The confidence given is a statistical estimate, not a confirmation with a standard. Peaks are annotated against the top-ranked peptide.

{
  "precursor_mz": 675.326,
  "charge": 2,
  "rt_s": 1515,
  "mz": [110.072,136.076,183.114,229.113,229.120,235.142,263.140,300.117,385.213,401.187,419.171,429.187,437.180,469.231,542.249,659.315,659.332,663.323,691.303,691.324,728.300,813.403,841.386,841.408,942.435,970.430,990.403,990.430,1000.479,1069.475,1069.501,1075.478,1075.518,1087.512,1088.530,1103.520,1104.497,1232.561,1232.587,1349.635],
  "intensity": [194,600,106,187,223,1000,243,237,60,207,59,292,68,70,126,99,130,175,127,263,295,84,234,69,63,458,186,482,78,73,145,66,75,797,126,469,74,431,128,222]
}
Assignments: imm(H) at 110.072 | imm(Y) at 136.076 | y2-H2O at 229.120 | a2 at 235.142 | b2 at 263.140 | int(PSD) at 300.117 | int(SGFH) at 429.187 | int(HPSD) at 437.180 | int(PSDIE) at 542.249 | y6 at 659.332 | a6 at 663.323 | b6 at 691.324 | b9 at 990.430 | y9 at 1000.479 | y10-H2O at 1069.501 | a10 at 1075.518 | y10 at 1087.512 | y10 isotope at 1088.530 | b10 at 1103.520 | b11 at 1232.561 | prec at 1349.635
Hits: {"YVSGFHPSDIEV": 0.99}
Mods: none; Calculated mass: 1348.6299 Da; Bond coverage: 6 of 11; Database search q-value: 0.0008; Protein: Beta-2-microglobulin (B2M, P61769); Protein positions: 46-57; Protein's organism: Homo sapiens; Neutral mass: 1348.637 Da; Order not fixed by the main ion series: Y1-V2, G4-H6, P7-D9

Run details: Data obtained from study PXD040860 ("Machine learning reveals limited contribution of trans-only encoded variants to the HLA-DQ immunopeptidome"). Biological source: Homo sapiens. Recorded for this sample: run type: fraction series; strain: IHW09100; material: HLA-homozygous B lymphoblastoid cells; medium: RPMI with 15% fetal bovine serum and sodium pyruvate; extract: HLA-DQ-bound peptides (SPVL3 antibody affinity eluate); fraction: RP-HPLC fraction 21. Digestion: none; peptides measured without protease treatment. Run on TripleTOF 5600.